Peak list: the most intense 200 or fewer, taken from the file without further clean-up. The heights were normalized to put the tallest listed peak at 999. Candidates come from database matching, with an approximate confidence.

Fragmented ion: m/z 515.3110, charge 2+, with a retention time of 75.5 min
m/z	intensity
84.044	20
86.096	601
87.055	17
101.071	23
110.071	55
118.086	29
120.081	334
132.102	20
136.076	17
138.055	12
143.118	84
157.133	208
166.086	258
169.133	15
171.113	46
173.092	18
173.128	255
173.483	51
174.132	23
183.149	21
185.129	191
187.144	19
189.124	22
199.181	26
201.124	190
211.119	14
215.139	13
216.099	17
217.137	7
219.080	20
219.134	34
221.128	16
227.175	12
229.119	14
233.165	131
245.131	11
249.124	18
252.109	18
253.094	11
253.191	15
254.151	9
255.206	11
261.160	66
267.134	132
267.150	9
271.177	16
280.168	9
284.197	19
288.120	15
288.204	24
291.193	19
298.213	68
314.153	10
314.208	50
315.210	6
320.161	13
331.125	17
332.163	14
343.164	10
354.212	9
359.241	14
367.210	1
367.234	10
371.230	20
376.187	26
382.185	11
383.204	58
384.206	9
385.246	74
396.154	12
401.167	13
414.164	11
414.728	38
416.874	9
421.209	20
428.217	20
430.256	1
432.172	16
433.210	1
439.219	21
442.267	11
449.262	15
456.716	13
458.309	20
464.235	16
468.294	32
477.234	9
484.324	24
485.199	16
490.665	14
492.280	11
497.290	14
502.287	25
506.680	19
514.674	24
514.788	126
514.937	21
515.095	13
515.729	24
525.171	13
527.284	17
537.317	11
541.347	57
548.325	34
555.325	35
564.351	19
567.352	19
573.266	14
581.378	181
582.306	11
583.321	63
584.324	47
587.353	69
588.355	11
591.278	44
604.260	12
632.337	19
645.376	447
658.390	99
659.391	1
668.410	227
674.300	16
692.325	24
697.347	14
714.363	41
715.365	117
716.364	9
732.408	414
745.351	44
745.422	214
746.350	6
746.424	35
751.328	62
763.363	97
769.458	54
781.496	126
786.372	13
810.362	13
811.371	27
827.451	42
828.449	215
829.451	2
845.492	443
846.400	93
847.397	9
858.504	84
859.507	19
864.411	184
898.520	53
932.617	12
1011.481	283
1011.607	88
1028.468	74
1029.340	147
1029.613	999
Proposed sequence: ALLSPLM[+15.9949]RL
Estimated confidence: near certain
Chemical formula: C46H84N12O12S
Monoisotopic mass: 1028.6052 Da
Precursor mass error: +2.1 ppm
Backbone bonds with an ion: 6 of 8
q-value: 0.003
Protein's organism: Homo sapiens
Precursor neutral mass: 1028.607 Da
Stretches of unproven order: A1-L2, L6-M7
Ion assignments: 132.10 y1+, 288.20 y2+, 548.33 y4+, 645.38 y5+, 732.41 y6+, 845.49 y7+, 185.13 b2+, 298.21 b3+, 385.25 b4+, 898.52 b8+, 271.18 y2-NH3+, 484.32 y4-CH4SO+, 581.38 y5-CH4SO+, 668.41 y6-CH4SO+, 781.50 y7-CH4SO+, 367.23 b4-H2O+, 157.13 a2+, 1029.61 prec+, 314.21 int. LLS, 86.10 imm L/I, 315.21 int. LLS M+1
Probable second peptide in the scan: FLDSQTATF, charge 2, m/z 515.25; its peaks: 166.09 y1+, 261.16 b2+, 267.13 y2+, 376.19 b3+, 439.22 y4+, 591.28 b5+, 692.33 b6+, 763.36 b7+, 864.41 b8+

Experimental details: Sample origin: Homo sapiens. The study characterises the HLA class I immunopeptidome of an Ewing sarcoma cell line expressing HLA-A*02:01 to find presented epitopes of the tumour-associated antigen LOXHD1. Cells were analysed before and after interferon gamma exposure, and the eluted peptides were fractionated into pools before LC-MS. Conditions of this sample: run type: fraction series; strain: SK-N-MC expressing HLA-A*02:01; material: cells; health: Ewing sarcoma; treatment: untreated; extract: HLA class I peptides (bb7.2 immunoprecipitation); fraction: 10. These are peptides measured without any protease digest. The peptides were measured on Orbitrap Fusion.